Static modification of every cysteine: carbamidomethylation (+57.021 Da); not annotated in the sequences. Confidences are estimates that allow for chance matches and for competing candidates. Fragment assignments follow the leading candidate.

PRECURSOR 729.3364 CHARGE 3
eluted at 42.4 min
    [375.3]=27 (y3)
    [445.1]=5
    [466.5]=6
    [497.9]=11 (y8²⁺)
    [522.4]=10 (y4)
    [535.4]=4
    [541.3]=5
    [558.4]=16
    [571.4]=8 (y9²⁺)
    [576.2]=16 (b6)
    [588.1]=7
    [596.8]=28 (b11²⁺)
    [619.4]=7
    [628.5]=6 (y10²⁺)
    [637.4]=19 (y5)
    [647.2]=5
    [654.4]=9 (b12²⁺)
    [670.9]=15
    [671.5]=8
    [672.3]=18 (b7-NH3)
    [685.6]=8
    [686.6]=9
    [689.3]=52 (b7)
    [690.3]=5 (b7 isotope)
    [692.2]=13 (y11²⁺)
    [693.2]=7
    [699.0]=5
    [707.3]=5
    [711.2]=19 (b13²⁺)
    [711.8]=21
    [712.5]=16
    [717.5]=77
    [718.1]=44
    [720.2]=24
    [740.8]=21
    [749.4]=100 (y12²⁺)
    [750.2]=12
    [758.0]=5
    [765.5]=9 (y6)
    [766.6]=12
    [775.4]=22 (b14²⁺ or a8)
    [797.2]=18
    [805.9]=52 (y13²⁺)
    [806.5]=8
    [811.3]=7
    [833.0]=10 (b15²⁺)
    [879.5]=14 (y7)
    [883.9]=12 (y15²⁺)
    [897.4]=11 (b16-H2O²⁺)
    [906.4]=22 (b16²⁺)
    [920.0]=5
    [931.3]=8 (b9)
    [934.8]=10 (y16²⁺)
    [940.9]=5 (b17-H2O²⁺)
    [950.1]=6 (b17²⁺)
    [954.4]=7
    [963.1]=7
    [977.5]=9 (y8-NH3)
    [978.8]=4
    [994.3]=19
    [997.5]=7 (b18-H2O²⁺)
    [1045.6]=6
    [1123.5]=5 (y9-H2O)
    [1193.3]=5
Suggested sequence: NGM[+15.9949]TGVINQNFDNQDFSLR, probability 0.99
Molecular formula: C91H140N28O33S
Backbone bonds with an ion: 14 of 18
Precursor neutral mass: 2184.987 Da
Residues whose order the peaks leave open: N1-M3, G5-V6, L18-R19

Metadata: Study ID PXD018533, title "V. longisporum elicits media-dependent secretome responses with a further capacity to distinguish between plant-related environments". Derived from Verticillium longisporum. Supernatant proteins precipitated with TCA/acetone, separated by 12% SDS-PAGE, lanes cut into ten slices, in-gel trypsin digestion; C18 PepMap nano-LC with LTQ Velos Pro MS/MS; Proteome Discoverer Sequest/Mascot search, spectral counting. The sample: strain: Vl43; material: culture supernatant (exoproteome); medium: simulated xylem medium; time: 4 days in test medium after 4 days pre-culture. The peptides result from digestion with trypsin. Peptides were fragmented with CID and the spectra were recorded on LTQ Orbitrap Velos. Fragment m/z values are accurate only to about 0.5.